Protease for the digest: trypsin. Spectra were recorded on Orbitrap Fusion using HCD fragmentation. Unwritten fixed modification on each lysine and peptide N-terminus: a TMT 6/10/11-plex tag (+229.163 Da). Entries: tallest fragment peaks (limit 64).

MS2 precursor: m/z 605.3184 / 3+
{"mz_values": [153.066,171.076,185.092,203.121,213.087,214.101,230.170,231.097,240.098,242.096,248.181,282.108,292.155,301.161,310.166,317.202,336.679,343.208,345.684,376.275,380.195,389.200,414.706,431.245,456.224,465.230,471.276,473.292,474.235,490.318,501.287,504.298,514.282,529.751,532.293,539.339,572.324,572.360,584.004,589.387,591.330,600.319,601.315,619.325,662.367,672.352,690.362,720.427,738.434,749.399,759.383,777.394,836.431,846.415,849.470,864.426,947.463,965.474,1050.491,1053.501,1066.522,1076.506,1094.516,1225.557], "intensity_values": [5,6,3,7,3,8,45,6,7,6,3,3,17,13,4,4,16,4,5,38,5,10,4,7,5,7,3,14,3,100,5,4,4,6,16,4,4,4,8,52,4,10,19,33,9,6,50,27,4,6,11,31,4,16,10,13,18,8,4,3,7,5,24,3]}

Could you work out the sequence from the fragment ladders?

Precursor m/z = 605.3184, charge = 3+, neutral mass = 1812.933 Da.

y series | from C-terminus | start H2O + H+ (19.018):
y1 376.275: +357.257 = K(+229.16)
y2 490.318: +114.043 = N
y3 589.387: +99.069 = V
y4 720.427: +131.040 = M
y5 849.470: +129.043 = E
Whole peptide (MH+) minus the last y ion: 964.47 = a stretch that the mass alone does not identify

b series, read from the N-terminus, beginning at a proton (1.007):
b1 317.202: +316.195 = S with the terminal +229.16
b2 431.245: +114.043 = N
b3 532.293: +101.048 = T
b4 619.325: +87.032 = S
b5 690.362: +71.037 = A
b6 777.394: +87.032 = S
b7 864.426: +87.032 = S
b8 965.474: +101.048 = T
b9 1094.516: +129.042 = E
b10 1225.557: +131.041 = M
Whole peptide (MH+, less water) minus the last b ion: 570.37 = a stretch that the mass alone does not identify

SNTSASSTEMVNK is the matched peptide, and its calculated mass is 1812.929 Da.

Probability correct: 99%
Fragment annotation: internal TE-H2O 213.087; intact tag 230.170; internal TE 231.097; b1 317.202; y1 376.275; b2 431.245; y2-NH3 473.292; y2 490.318; a3 504.298; b3-H2O 514.282; b3 532.293; y3-NH3 572.360; y3 589.387; a4 591.330; b4-H2O 601.315; b4 619.325; a5 662.367; b5-H2O 672.352; b5 690.362; y4 720.427; a6 749.399; b6-H2O 759.383; b6 777.394; a7 836.431; b7-H2O 846.415; y5 849.470; b7 864.426; b8-H2O 947.463; b8 965.474; a9 1066.522; b9-H2O 1076.506; b9 1094.516; b10 1225.557